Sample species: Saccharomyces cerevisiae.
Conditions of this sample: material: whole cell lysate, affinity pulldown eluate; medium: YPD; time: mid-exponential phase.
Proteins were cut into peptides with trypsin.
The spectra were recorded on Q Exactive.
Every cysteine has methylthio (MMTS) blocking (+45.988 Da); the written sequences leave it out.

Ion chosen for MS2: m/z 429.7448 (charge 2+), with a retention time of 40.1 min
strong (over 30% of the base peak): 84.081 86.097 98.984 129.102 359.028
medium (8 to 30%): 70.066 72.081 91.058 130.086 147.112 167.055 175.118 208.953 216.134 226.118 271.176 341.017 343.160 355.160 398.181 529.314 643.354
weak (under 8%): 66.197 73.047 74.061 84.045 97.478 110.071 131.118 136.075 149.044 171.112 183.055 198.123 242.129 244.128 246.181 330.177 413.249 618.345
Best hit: SKNPWVK
Probability: 90%
PTMs: none | Elemental formula: C40H63N11O10 | Theoretical neutral mass: 857.4759 Da | Mass error: -1.0 ppm | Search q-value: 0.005 | Source protein: Nonsense-mediated mRNA decay protein 5 (NMD5, P46970)
What each peak is:
imm. P: 70.066
imm. V: 72.081
imm. K-NH3: 84.081
y1-H2O: 129.102
y1-NH3: 130.086
y1: 147.112
b2-H2O: 198.123
b2: 216.134
y2: 246.181
b3: 330.177
y4: 529.314
y5: 643.354